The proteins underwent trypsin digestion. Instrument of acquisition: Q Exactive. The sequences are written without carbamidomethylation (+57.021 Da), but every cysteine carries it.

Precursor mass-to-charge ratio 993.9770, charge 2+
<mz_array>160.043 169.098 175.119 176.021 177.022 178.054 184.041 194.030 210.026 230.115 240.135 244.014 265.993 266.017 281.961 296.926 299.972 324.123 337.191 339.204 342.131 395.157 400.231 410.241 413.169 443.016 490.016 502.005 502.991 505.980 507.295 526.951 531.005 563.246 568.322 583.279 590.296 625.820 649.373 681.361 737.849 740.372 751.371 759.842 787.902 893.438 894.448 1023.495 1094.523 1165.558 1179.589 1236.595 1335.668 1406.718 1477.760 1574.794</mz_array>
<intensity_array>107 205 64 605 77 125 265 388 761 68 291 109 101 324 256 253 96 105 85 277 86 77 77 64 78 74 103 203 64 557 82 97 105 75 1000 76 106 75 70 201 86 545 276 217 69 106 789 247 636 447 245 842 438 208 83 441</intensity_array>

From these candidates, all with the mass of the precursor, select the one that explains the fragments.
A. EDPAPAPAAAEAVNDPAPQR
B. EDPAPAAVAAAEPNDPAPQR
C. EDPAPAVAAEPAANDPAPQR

Candidate B: EDPAPAAVAAAEPNDPAPQR. The b and y ion matches total 9 for A, 18 for B and 13 for C.

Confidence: 0.99
Fragment assignments: 169.10 (int. PA), 175.12 (y1), 240.14 (int. APA), 324.12 (b3-H2O), 337.19 (int. PAPA), 339.20 (int. PAAV), 342.13 (b3), 395.16 (b4-H2O), 400.23 (y3), 410.24 (int. PAAVA), 413.17 (b4), 507.30 (int. PAPAAV), 563.25 (b6-H2O), 568.32 (y5), 583.28 (y11 2+), 751.37 (b8), 787.90 (y16 2+), 893.44 (b10), 894.45 (y8), 1023.50 (y9), 1094.52 (y10), 1165.56 (y11), 1236.60 (y12), 1335.67 (y13), 1406.72 (y14), 1477.76 (y15), 1574.79 (y16)